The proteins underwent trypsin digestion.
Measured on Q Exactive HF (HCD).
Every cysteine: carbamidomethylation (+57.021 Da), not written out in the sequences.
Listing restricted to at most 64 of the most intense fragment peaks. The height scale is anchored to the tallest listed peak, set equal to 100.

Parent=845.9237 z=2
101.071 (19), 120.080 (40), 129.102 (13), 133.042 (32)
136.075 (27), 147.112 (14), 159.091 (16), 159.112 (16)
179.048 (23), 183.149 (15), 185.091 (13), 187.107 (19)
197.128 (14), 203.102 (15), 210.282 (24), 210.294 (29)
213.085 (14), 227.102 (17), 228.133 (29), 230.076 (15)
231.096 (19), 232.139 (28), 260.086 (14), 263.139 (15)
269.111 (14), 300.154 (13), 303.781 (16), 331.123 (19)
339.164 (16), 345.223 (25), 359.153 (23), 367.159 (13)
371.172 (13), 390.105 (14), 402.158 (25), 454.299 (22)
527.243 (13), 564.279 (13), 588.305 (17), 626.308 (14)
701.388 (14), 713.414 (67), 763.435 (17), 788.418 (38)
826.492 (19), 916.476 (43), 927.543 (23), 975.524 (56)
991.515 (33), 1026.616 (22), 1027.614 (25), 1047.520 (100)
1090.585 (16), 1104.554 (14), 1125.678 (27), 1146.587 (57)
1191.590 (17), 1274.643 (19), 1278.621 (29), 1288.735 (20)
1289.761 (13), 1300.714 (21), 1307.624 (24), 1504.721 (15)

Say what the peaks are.
232.139: y2; 345.223: y3; 588.305: y5; 701.388: y6; 788.418: y7; 916.476: y8; 1047.520: y9; 1146.587: y10; 1274.643: y11; 1504.721: y13; 187.107: b2; 527.243: b5-18; 626.308: b6-18; 159.112: a2; 359.153: int TEQ; 101.071: imm. Q

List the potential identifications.
- SVTEQVMQSLQDIGR (prob. 99%)